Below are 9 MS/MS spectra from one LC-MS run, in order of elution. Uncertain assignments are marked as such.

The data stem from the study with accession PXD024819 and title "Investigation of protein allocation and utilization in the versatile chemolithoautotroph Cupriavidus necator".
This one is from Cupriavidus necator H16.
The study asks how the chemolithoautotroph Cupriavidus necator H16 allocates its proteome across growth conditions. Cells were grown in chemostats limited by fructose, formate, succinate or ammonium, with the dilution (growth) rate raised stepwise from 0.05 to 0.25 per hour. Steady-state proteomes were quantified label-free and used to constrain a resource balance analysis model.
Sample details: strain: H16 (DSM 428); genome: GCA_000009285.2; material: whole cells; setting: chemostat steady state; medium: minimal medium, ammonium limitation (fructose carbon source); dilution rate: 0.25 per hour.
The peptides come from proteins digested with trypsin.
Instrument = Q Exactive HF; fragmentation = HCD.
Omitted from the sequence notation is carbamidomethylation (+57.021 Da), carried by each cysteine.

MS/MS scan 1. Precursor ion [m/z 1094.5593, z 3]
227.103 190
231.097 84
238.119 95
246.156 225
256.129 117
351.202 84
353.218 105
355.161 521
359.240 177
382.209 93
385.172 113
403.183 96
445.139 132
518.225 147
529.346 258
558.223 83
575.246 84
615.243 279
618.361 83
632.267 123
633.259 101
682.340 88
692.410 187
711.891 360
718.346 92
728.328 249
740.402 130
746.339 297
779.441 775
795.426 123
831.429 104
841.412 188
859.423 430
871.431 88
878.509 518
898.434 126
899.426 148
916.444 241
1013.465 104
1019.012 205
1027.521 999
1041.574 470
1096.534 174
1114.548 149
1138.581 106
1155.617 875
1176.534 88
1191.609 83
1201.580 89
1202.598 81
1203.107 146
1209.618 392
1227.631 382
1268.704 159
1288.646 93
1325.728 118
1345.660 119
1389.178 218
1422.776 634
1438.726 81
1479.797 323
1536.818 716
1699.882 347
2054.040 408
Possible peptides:
1. EM(ox)GELGLLGPTIPEQYGGPGLNYVSYGLIAR isolated at M+1 - 0.99
Backbone bonds with an ion: 20 of 30
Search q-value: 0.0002
Species: Cupriavidus necator
Order not fixed by the main ion series: E1-G6, P10-T11, P13-Q15, G27-L28, A30-R31
What each peak is: 227.10 int PE, 238.12 int GPT-18, 246.16 y(2), 256.13 int GPT, 355.16 int PEQ, 359.24 y(3), 382.21 int PGLN, 445.14 b(4)-18, 518.23 int PEQY, 529.35 y(5), 558.22 b(5)-18, 575.25 int PEQYG, 615.24 b(6)-18, 632.27 int PEQYGG, 633.26 b(6), 682.34 b(7)-64, 692.41 y(6), 711.89 y(13)(2+), 718.35 a(7), 728.33 b(7)-18, 740.40 y(14)(2+), 746.34 b(7), 779.44 y(7), 795.43 b(8)-64, 831.43 a(8), 841.41 b(8)-18, 859.42 b(8), 878.51 y(8), 898.43 b(9)-18, 916.44 b(9), 1019.01 y(19)-17(2+), 1027.52 y(19)(2+), 1041.57 y(9), 1096.53 b(11)-18, 1114.55 b(11), 1138.58 y(10)-17, 1155.62 y(10), 1203.11 y(23)-17(2+), 1209.62 b(12)-18, 1227.63 b(12), 1268.70 y(11), 1325.73 y(12), 1422.78 y(13), 1479.80 y(14), 1536.82 y(15), 1699.88 y(16), 2054.04 y(19)

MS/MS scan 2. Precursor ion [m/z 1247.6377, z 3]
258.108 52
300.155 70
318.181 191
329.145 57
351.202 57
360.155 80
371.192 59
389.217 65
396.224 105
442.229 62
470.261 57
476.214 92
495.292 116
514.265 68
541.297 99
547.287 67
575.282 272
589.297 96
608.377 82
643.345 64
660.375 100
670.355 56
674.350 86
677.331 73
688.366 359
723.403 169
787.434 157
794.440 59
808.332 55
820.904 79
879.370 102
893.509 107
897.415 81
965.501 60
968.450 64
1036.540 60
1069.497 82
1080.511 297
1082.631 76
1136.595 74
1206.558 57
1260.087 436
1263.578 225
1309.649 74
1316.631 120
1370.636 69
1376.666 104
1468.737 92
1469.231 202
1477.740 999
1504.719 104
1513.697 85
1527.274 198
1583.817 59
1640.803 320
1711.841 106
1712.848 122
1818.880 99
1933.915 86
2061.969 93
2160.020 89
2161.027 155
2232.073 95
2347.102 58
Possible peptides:
1. VFAAGEIVPGLQVLDAVQN(deam)NTVQIGHTAGYYYFGK - 0.65
2. VFAAGEIVPGLQVLDAVQN(deam)NTVQLGHTAGYYYFGK - 0.25
3. VFAAGEIVPGLQVLDAVQNN(deam)TVQIGHTAGYYYFGK - 0.10
What each peak is under the best match: 258.11 int AGE, 300.16 int GEI, 318.18 b(3), 329.15 int AAGE, 351.20 y(3), 371.19 int AGEI, 389.22 b(4), 396.22 int PGLQ, 476.21 y(8)-17(2+), 495.29 int PGLQV, 514.27 y(4), 547.29 a(6), 575.28 b(6), 608.38 int PGLQVL, 660.38 a(7), 670.36 b(7)-18, 677.33 y(5), 688.37 b(7), 787.43 b(8), 897.42 y(7), 968.45 y(8), 1069.50 y(9), 1206.56 y(10), 1263.58 y(11), 1376.67 y(12), 1468.74 y(27)-18(2+), 1469.23 y(27)-17(2+), 1477.74 y(27)(2+), 1504.72 y(13), 1527.27 y(28)(2+), 1583.82 y(29)(2+), 1818.88 y(16), 1933.92 y(17), 2061.97 y(18), 2161.03 y(19), 2232.07 y(20), 2347.10 y(21)

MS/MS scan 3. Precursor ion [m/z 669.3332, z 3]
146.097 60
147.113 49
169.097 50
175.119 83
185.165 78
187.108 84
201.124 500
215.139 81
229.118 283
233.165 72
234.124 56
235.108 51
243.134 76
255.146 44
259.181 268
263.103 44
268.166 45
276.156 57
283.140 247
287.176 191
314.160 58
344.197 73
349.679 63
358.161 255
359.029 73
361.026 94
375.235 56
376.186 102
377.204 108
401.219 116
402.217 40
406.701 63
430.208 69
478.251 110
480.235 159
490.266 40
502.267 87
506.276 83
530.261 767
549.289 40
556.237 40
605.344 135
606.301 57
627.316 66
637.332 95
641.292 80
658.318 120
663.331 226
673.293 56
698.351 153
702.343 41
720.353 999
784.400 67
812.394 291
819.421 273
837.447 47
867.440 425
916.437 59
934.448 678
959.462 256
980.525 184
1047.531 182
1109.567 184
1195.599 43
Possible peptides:
1. (+26)-LFGGEPANFLDVGGGATTEK - 0.90
Backbone bonds with an ion: 17 of 19
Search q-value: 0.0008
Species: Cupriavidus necator
Order not fixed by the main ion series: L1-F2
What each peak is: 147.11 y(1), 169.10 int PA, 201.12 int LD-28, 229.12 int LD, 259.18 a(2), 276.16 y(2), 283.14 int PAN, 287.18 b(2), 344.20 b(3), 376.19 int FLD, 377.20 y(3), 401.22 b(4), 430.21 int PANF, 478.25 y(4), 502.27 a(5), 530.26 b(5), 549.29 y(5), 627.32 b(6), 658.32 int PANFLD, 663.33 y(7), 698.35 b(7), 702.34 y(8)-18, 720.35 y(8), 784.40 a(8), 812.39 b(8), 819.42 y(9), 916.44 y(10)-18, 934.45 y(10), 959.46 b(9), 1047.53 y(11)

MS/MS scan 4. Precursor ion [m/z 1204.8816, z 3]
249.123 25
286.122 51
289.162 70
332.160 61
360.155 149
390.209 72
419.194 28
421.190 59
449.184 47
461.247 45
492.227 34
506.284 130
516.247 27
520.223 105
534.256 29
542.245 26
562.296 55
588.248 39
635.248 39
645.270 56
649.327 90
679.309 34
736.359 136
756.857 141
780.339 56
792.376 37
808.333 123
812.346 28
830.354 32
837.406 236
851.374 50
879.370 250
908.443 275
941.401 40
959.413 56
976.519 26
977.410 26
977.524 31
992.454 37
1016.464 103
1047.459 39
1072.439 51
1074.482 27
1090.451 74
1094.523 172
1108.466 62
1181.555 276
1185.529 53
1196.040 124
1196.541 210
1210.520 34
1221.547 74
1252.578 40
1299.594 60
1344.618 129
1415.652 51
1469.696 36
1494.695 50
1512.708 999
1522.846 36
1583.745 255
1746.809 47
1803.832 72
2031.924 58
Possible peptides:
1. TFTTTYDFMLPFDPMGYAPAYSWATSSTATGGR isolated at M+1 - 0.99
Backbone bonds with an ion: 21 of 32
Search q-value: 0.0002
Order not fixed by the main ion series: T1-F2, T3-D7, F8-M9, P11-D13, P14-M15, G31-R33
What each peak is: 249.12 b(2), 286.12 int PMG, 289.16 y(3), 332.16 b(3)-18, 360.16 int PFD, 390.21 y(4), 419.19 int PAYS, 449.18 int PMGY, 461.25 y(5), 520.22 int PMGYA, 534.26 b(5)-18, 562.30 y(6), 588.25 int PFDPM, 645.27 int PFDPMG, 649.33 y(7), 736.36 y(8), 756.86 y(15)(2+), 792.38 y(16)(2+), 812.35 b(7)-18, 830.35 b(7), 837.41 y(9), 908.44 y(10), 959.41 b(8)-18, 1016.46 y(20)(2+), 1090.45 b(9)-18, 1094.52 y(11), 1108.47 b(9), 1181.56 y(12), 1196.04 y(23)(2+), 1196.54 y(23)(2+) iso1, 1221.55 b(10), 1252.58 y(24)(2+), 1344.62 y(13), 1415.65 y(14), 1494.70 y(15)-18, 1512.71 y(15), 1583.75 y(16), 1746.81 y(17), 1803.83 y(18), 2031.92 y(20)

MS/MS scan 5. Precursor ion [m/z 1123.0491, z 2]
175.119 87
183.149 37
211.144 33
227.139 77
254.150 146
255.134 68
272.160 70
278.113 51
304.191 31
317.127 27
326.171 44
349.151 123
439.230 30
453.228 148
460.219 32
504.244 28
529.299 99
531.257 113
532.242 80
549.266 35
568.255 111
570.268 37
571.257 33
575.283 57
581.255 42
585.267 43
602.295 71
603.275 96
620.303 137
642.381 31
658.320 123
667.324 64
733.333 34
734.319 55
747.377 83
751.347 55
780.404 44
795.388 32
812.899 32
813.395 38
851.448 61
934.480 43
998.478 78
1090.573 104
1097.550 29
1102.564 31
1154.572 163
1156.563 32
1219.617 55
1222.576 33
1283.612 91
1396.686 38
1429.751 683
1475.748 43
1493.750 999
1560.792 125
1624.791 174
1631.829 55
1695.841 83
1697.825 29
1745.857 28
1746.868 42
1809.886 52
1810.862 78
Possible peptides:
1. ASIYNAMPLEGVM(ox)ALVDFMR isolated at M+1 - 0.99
Backbone bonds with an ion: 16 of 19
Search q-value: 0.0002
Species: Cupriavidus necator
Order not fixed by the main ion series: A1-I3, F18-M19
What each peak is: 175.12 y(1), 183.15 int PL-28, 211.14 int PL, 254.15 b(3)-18, 272.16 b(3), 278.11 int YN, 317.13 int NAM, 349.15 int YNA, 453.23 y(3), 531.26 b(5)-18, 532.24 b(5)-17, 549.27 b(5), 568.26 y(4), 602.30 b(6)-18, 603.28 b(6)-17, 620.30 b(6), 667.32 y(5), 733.33 b(7)-18, 734.32 b(7)-17, 747.38 y(13)(2+), 751.35 b(7), 780.40 y(6), 812.90 y(14)(2+), 813.40 y(14)(2+) iso1, 851.45 y(7), 934.48 y(8)-64, 998.48 y(8), 1090.57 y(10)-64, 1097.55 y(9), 1154.57 y(10), 1219.62 y(11)-64, 1283.61 y(11), 1396.69 y(12), 1429.75 y(13)-64, 1475.75 y(13)-18, 1493.75 y(13), 1560.79 y(14)-64, 1624.79 y(14), 1631.83 y(15)-64, 1695.84 y(15), 1809.89 y(16)

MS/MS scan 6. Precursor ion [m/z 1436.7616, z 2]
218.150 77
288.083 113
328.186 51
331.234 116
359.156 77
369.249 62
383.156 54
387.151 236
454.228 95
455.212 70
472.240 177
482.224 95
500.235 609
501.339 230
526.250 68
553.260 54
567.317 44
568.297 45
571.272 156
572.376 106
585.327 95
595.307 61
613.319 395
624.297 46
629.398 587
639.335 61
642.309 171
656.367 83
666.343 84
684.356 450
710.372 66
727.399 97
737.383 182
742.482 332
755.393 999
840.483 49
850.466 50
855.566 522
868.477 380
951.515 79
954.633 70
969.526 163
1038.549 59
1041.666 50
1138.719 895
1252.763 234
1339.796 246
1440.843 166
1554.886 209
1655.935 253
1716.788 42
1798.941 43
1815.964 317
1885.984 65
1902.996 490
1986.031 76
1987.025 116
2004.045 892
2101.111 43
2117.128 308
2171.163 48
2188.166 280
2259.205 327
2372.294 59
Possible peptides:
1. N(deam)GDVLIAAITSCTNTSNPSVLLGAGLLAK isolated at M+1 - 0.90
Backbone bonds with an ion: 24 of 28
Species: Cupriavidus necator
Order not fixed by the main ion series: N1-D3, G25-L26, A28-K29
What each peak is: 218.15 y(2), 288.08 b(3), 328.19 int DVL, 331.23 y(3), 359.16 a(4), 369.25 int LIAA, 387.15 b(4), 472.24 a(5), 482.22 b(5)-18, 500.24 b(5), 501.34 y(5), 572.38 y(6), 585.33 a(6), 595.31 b(6)-18, 613.32 b(6), 629.40 y(7), 666.34 b(7)-18, 684.36 b(7), 727.40 a(8), 737.38 b(8)-18, 742.48 y(8), 755.39 b(8), 840.48 a(9), 850.47 b(9)-18, 855.57 y(9), 868.48 b(9), 951.52 b(10)-18, 954.63 y(10), 969.53 b(10), 1038.55 b(11)-18, 1041.67 y(11), 1138.72 y(12), 1252.76 y(13), 1339.80 y(14), 1440.84 y(15), 1554.89 y(16), 1655.94 y(17), 1716.79 b(17)-17, 1798.94 y(18)-17, 1815.96 y(18), 1885.98 y(19)-17, 1903.00 y(19), 1986.03 y(20)-18, 1987.03 y(20)-17, 2004.05 y(20), 2117.13 y(21), 2188.17 y(22), 2259.21 y(23), 2372.29 y(24)

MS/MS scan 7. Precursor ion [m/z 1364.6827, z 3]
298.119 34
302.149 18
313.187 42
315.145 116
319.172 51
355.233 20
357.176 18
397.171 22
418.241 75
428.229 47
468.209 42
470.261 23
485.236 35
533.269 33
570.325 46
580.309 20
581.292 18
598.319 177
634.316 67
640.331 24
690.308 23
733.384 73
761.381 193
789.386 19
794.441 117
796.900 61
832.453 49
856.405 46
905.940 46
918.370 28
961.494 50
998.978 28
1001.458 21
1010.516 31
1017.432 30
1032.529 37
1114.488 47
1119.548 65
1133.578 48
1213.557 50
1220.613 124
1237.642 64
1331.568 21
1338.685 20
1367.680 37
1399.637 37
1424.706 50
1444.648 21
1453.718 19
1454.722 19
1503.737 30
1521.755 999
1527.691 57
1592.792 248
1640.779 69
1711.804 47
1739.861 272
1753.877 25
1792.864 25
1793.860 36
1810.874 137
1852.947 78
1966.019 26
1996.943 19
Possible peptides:
1. AIQN(deam)GLPVSENITDEEVWQLIFAPGFSTAEVVTDVSGR isolated at M+2 - 0.90
Backbone bonds with an ion: 28 of 37
Species: Cupriavidus necator
Order not fixed by the main ion series: A1-Q3, N4-G5, P7-V8, S9-E10, N11-I12, S36-R38
What each peak is: 302.15 y(3)-17, 313.19 b(3), 315.15 int WQ, 319.17 y(3), 355.23 int QLI, 357.18 int IQN(deam), 418.24 y(4), 428.23 int WQL, 468.21 b(5)-17, 485.24 b(5), 533.27 y(5), 570.33 a(6), 580.31 b(6)-18, 581.29 b(6)-17, 598.32 b(6), 634.32 y(6), 640.33 int PVSENI, 733.38 y(7), 761.38 y(15)(2+), 794.44 b(8), 796.90 y(16)(2+), 832.45 y(8), 961.49 y(9), 1010.52 b(10), 1032.53 y(10), 1133.58 y(11), 1220.61 y(12), 1237.64 b(12), 1338.69 b(13), 1367.68 y(13), 1424.71 y(14), 1453.72 b(14), 1454.72 b(14) iso1, 1503.74 y(15)-18, 1521.76 y(15), 1592.79 y(16), 1711.80 b(16), 1739.86 y(17), 1792.86 b(17)-18, 1793.86 b(17)-17, 1810.87 b(17), 1852.95 y(18), 1966.02 y(19), 1996.94 b(18)

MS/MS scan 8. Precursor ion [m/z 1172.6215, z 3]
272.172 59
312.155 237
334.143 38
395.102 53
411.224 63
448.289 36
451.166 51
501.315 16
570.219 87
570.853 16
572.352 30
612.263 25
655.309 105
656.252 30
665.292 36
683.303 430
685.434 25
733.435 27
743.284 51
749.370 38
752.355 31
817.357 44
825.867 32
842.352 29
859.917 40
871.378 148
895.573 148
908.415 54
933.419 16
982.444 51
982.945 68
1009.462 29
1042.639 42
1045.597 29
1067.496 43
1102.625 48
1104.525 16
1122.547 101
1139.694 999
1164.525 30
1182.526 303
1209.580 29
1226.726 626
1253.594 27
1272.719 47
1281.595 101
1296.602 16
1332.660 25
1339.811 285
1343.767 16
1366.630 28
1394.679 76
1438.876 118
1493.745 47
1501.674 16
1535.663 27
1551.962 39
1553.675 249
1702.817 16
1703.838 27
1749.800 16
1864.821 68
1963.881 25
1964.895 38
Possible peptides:
1. AGFTPTITM(ox)EATEPLAALGLVAAGLGVTTIQQSLR isolated at M+1 - 0.45
What each peak is: 1045.60 y(9), 1102.63 y(10), 1272.72 y(12), 1343.77 y(13), 1366.63 b(13)

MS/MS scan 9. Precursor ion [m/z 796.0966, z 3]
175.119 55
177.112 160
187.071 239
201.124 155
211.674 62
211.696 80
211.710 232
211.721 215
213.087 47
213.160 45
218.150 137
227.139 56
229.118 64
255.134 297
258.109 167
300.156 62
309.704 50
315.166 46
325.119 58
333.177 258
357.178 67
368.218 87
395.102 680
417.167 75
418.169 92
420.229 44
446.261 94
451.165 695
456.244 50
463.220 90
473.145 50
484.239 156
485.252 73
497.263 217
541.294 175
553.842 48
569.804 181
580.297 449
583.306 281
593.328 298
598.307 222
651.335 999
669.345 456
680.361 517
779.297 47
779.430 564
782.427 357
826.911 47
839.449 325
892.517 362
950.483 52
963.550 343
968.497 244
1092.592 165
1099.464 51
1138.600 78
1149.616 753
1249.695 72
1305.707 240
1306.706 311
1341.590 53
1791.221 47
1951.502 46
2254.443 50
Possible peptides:
1. (+26)-LDLETAIGELGVGEALVSFLDAK - 0.85
Backbone bonds with an ion: 20 of 22
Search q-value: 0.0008
Species: Cupriavidus necator
Order not fixed by the main ion series: L1-D2, A22-K23
What each peak is: 187.07 int GE, 201.12 y(2)-17, 213.16 int LV, 218.15 y(2), 227.14 a(2), 229.12 int DL, 255.13 b(2), 258.11 int GEA, 300.16 int IGE, 315.17 y(3)-18, 333.18 y(3), 357.18 int GELG, 368.22 b(3), 446.26 y(4), 463.22 int SFLD, 497.26 b(4), 580.30 b(5)-18, 593.33 y(5), 598.31 b(5), 651.34 b(6)-18, 669.35 b(6), 680.36 y(6), 779.43 y(7), 782.43 b(7), 839.45 b(8), 892.52 y(8), 950.48 b(9)-18, 963.55 y(9), 968.50 b(9), 1092.59 y(10), 1138.60 b(11), 1149.62 y(11), 1305.71 y(13), 1306.71 y(13) iso1